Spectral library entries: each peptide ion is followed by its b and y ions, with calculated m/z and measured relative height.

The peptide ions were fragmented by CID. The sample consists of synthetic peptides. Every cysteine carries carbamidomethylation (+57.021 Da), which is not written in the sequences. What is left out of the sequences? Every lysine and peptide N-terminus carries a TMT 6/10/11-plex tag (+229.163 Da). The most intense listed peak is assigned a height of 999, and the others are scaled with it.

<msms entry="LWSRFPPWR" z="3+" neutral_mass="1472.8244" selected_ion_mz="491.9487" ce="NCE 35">
<mz>175.119 229.629 278.156 343.254 351.690 361.198 386.737 429.740 458.251 460.271 473.256 508.798 529.334 555.304 557.324 566.296 616.366 650.364 702.372 772.467 919.535</mz>
<rel>170 180 150 130 20 30 999 60 270 370 310 130 200 659 330 130 390 909 400 20 10</rel>
<ann>"y1" "y3++" "y4++" "b1" "y5++" "y2" "b4++" "y6++" "y3" "b5++" "y7++" "b6++" "b2" "y4" "b7++" "y8++" "b3" "b8++" "y5" "b4" "b5"</ann>
</msms>

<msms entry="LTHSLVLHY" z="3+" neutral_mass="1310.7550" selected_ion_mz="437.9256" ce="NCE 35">
<mz>182.081 291.184 319.140 334.700 343.254 366.208 391.242 440.776 444.302 497.318 531.293 565.848 581.361 644.377 731.409 880.545 993.629</mz>
<rel>363 606 515 757 91 61 454 121 182 273 273 999 121 273 394 30 61</rel>
<ann>"y1" "b3++" "y2" "b4++" "b1" "y6++" "b5++" "b6++" "b2" "b7++" "y4" "b8++" "b3" "y5" "y6" "b6" "b7"</ann>
</msms>

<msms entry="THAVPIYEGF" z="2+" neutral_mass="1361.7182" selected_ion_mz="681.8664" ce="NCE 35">
<mz>352.150 368.221 424.763 468.277 506.295 515.214 539.314 570.816 599.327 638.382 725.350 824.419 848.519 895.456 1011.582</mz>
<rel>20 20 100 30 80 110 70 519 320 999 599 20 220 10 100</rel>
<ann>"y3" "b5++" "b6++" "b2" "b7++" "y4" "b3" "b8++" "b9++" "b4" "y6" "y7" "b6" "y8" "b7"</ann>
</msms>

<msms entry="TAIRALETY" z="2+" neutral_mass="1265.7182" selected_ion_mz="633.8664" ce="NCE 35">
<mz>182.081 283.129 331.218 336.224 371.742 402.255 428.284 492.806 515.339 525.255 543.329 671.440 752.394 855.561 865.478 936.515 984.604 1085.652</mz>
<rel>14 111 55 153 111 111 97 999 166 153 416 42 55 69 83 236 111 28</rel>
<ann>"y1" "y2" "b1" "b4++" "b5++" "b2" "b6++" "b7++" "b3" "y4" "b8++" "b4" "y6" "b6" "y7" "y8" "b7" "b8"</ann>
</msms>

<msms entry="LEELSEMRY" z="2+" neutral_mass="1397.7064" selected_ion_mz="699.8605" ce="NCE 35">
<mz>338.182 343.254 469.223 472.297 598.265 601.339 609.323 685.297 714.424 798.381 801.456 927.424 930.498 1056.467 1061.539</mz>
<rel>20 120 899 240 30 380 709 90 190 210 170 180 999 180 130</rel>
<ann>"y2" "b1" "y3" "b2" "y4" "b3" "b8++" "y5" "b4" "y6" "b5" "y7" "b6" "y8" "b7"</ann>
</msms>

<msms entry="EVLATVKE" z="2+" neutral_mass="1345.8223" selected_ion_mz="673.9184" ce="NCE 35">
<mz>359.213 388.739 458.281 505.318 571.365 600.392 604.387 642.402 705.434 743.450 776.472 842.518 889.556 988.624</mz>
<rel>569 130 579 440 579 999 220 569 500 240 739 280 699 539</rel>
<ann>"b1" "y5++" "b2" "y2" "b3" "b7++" "y3" "b4" "y4" "b5" "y5" "b6" "y6" "y7"</ann>
</msms>